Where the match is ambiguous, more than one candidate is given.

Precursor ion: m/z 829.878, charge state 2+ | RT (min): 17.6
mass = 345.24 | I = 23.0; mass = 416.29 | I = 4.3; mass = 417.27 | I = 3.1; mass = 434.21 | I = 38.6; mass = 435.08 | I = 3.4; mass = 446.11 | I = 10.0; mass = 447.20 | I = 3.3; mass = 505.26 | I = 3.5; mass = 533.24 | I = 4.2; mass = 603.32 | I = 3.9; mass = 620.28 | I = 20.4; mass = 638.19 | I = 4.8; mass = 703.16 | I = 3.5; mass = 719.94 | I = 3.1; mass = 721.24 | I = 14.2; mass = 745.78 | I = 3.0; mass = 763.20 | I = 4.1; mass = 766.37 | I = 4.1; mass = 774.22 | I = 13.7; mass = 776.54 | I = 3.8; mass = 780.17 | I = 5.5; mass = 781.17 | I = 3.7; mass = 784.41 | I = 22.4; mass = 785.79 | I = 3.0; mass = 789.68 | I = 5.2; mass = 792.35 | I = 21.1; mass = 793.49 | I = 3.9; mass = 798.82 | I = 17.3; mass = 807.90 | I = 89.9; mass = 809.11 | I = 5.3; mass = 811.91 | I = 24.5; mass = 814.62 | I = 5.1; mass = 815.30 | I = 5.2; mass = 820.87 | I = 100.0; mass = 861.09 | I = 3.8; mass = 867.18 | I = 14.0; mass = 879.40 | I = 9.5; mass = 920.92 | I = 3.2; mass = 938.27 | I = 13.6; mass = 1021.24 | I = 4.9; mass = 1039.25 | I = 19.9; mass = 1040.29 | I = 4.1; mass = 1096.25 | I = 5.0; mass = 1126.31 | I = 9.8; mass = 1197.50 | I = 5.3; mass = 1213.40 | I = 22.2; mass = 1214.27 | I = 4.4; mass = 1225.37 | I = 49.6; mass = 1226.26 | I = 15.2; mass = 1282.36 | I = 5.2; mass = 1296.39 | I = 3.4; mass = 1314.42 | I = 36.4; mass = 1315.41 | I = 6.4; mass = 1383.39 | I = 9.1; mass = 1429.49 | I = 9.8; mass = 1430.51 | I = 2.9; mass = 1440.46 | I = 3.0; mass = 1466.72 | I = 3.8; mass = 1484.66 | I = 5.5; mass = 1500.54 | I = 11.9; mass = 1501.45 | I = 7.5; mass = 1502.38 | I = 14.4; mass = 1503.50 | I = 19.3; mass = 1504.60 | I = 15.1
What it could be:
1) (+229.16)-DTSSTASC(+57.02)GEGTTR: 0.99
Calculated mass: 1657.7416 Da
Protein: Nuclear receptor coactivator 3 (Ncoa3, O09000)
Measured neutral mass: 1657.741 Da
Order not fixed by the main ion series: S4-T5, C8-G9
Marked peaks:
345.24  b1
434.21  y4
435.08  y4 13C
446.11  b2
447.20  b2 13C
505.26  a3
533.24  b3
620.28  y6 or b4
703.16  b5-H2O
721.24  b5
763.20  y7-NH3
774.22  b6-H2O
780.17  y7
792.35  b6
793.49  b6 13C
820.87  precursor-H2O++
867.18  y8
879.40  b7
938.27  y9
1039.25  y10 or b8
1096.25  b9
1126.31  y11
1197.50  a10
1213.40  y12
1214.27  y12 13C
1225.37  b10
1226.26  b10 13C
1282.36  b11
1296.39  y13-H2O
1314.42  y13
1315.41  y13 13C
1383.39  b12
1484.66  b13

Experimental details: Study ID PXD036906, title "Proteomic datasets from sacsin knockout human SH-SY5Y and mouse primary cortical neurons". The sample originates from Mus musculus. Proteins were subjected to digestion with trypsin. Dissociation method: CID. Expect fragment mass errors of up to 0.5 m/z.